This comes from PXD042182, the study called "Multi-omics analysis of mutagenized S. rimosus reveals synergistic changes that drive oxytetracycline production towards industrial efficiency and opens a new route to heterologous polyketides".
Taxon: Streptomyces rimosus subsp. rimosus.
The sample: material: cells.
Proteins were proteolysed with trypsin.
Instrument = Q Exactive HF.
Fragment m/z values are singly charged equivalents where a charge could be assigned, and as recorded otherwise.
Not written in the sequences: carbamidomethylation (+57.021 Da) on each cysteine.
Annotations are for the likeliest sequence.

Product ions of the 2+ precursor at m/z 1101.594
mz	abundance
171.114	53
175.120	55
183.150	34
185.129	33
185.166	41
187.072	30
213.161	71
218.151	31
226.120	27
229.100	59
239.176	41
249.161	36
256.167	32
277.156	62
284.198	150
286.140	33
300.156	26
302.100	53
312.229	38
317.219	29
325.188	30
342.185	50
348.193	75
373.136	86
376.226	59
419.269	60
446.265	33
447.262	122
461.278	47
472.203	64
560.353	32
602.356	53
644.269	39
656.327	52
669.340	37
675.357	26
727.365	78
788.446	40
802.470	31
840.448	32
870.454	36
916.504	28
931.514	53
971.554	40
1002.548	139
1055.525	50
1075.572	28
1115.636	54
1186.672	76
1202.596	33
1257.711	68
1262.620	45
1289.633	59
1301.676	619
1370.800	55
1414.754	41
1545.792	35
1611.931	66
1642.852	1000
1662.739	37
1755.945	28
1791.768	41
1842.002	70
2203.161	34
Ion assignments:
b2	171.114
y1	175.120
internal AI	185.129
internal VI-28	185.166
internal VI	213.161
internal PM	229.100
internal IY-28	249.161
internal IY	277.156
b3	284.198
internal EAV	300.156
internal LPM	342.185
internal AIY	348.193
a4	419.269
b4	447.262
internal AIYL	461.278
b5	560.353
b7	788.446
y10	1075.572
y12	1301.676
y13	1414.754
y14	1545.792
y15	1642.852
y16	1755.945
Sequences that fit:
* VAIYLPMIPEAVIAMLACAR	0.90
Modified residues: only the fixed ones | Calculated mass: 2201.1775 Da | Cleavages seen: 9 of 19 | Protein match: Acetyl-coenzyme A synthetase (acsA2, A0ABY3Z215) | Residues: 153-172 | Species: Streptomyces rimosus